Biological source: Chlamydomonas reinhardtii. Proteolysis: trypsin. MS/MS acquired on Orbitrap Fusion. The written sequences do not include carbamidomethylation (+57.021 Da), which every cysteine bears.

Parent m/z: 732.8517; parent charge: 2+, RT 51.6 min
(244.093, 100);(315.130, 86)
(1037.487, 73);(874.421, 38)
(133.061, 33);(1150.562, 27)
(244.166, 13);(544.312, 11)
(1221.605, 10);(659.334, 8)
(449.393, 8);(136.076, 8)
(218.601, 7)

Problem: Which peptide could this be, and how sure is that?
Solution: DQALYSQDVSNPK, firm

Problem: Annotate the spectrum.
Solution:
- 244.093: b2
- 315.130: b3
- 1037.487: y9
- 874.421: y8
- 1150.562: y10
- 244.166: y2
- 544.312: y5
- 1221.605: y11
- 659.334: y6
- 136.076: imm(Y)

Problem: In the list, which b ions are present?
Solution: b2 and b3.

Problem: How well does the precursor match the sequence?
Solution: The m/z calculates to 732.8519, so the error is -0.3 ppm.

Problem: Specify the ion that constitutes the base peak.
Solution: For m/z 244.093, the assignment is b2: the first 2 residues (DQ), charge 1+.

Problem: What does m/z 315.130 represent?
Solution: The identity of the m/z 315.130 peak is b3: the first 3 residues (DQA), charge 1+.